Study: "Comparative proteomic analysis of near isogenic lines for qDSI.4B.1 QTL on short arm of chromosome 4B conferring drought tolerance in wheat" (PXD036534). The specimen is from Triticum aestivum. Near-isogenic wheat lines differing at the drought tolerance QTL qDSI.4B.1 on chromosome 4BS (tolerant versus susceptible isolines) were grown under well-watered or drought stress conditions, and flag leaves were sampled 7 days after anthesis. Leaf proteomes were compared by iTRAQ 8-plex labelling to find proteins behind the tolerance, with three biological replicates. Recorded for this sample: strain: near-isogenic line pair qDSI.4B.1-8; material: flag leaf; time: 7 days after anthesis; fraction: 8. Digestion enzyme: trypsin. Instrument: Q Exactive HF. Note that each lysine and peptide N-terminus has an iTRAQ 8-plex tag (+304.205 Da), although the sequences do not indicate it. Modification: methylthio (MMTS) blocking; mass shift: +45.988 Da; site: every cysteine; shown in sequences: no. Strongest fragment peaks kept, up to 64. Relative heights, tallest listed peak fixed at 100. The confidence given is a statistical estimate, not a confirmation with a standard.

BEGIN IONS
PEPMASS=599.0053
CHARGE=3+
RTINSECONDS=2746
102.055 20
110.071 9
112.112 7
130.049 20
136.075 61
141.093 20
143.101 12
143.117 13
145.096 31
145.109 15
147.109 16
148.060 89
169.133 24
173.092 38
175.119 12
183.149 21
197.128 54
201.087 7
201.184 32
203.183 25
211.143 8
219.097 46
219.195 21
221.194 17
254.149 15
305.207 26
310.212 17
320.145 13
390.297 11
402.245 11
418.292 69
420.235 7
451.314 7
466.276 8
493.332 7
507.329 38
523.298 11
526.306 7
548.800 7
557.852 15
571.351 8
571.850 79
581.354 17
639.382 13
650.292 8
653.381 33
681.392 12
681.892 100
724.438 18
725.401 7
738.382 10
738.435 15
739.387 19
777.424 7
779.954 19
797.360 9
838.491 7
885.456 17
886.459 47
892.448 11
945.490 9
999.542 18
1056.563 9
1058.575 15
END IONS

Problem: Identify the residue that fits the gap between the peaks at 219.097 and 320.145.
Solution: The spacing comes out at 101.048. That corresponds to threonine (T), residue mass 101.048.

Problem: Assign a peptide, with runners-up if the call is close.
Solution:
1. IYKEYGITAE, confident, 99%

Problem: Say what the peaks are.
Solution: 148.060 (y1) | 219.097 (y2) | 320.145 (y3) | 418.292 (b1) | 581.354 (b2) | 507.329 (b3++) | 571.850 (b4++) | 653.381 (b5++) | 681.892 (b6++) | 738.435 (b7++) | 130.049 (y1-H2O) | 201.087 (y2-H2O) | 779.954 (b8-H2O++) | 390.297 (a1) | 145.096 (internal TA-CO) | 173.092 (internal TA) | 102.055 (immonium E) | 136.075 (immonium Y)

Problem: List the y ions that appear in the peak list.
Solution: y1, y2 and y3.

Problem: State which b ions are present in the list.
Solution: b1, b2, b3, b4, b5, b6 and b7.

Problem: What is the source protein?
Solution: transketolase (LOC123165497, A0A3B6TID0), residues 727 to 736; it is shared, with other genes numbering 3.

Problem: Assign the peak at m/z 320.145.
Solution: The signal at m/z 320.145 is annotated y3: the last 3 residues (TAE), charge 1+.